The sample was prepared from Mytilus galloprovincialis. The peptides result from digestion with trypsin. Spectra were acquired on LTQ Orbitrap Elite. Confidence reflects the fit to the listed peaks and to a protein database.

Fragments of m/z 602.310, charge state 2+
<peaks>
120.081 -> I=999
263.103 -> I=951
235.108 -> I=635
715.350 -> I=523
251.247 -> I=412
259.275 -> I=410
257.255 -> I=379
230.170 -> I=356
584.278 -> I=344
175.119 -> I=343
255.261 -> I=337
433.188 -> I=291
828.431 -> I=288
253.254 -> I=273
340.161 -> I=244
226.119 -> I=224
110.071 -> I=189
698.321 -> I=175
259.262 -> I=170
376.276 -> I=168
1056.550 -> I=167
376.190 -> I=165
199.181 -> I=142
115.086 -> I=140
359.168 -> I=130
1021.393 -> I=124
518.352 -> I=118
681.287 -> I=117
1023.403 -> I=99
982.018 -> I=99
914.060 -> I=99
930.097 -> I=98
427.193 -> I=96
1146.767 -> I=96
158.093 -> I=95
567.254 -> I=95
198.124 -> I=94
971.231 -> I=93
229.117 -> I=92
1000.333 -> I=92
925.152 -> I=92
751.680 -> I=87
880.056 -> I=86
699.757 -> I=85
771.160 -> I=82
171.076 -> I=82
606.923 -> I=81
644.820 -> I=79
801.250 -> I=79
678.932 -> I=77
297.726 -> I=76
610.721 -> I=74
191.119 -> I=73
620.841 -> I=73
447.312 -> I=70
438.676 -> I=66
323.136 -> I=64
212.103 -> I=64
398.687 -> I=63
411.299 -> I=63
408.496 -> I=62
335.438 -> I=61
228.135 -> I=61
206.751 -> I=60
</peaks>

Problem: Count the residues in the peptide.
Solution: Length: 10 residues.

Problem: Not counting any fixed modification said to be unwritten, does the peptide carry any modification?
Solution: No reportable modification.

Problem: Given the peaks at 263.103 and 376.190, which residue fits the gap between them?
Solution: The gap comes to 113.087. The residue that fits is leucine or isoleucine (L/I), residue mass 113.084.

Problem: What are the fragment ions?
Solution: y1+ (175.119), y6+ (715.350), y9+ (1056.550), b2+ (263.103), b3+ (376.190), b7+ (828.431), y1-NH3+ (158.093), y3-NH3+ (359.168), y5-NH3+ (584.278), y6-NH3+ (698.321), a2+ (235.108), int(PQ-CO) (198.124), int(NP) (212.103), int(PQ) (226.119), int(IN) (228.135), int(DL) (229.117), int(NPQ) (340.161), int(PQNS) (427.193), Imm-F (120.081)

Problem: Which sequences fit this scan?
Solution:
1. FDLINPQNSR (prob. 0.99)

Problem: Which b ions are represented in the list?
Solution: b2, b3 and b7.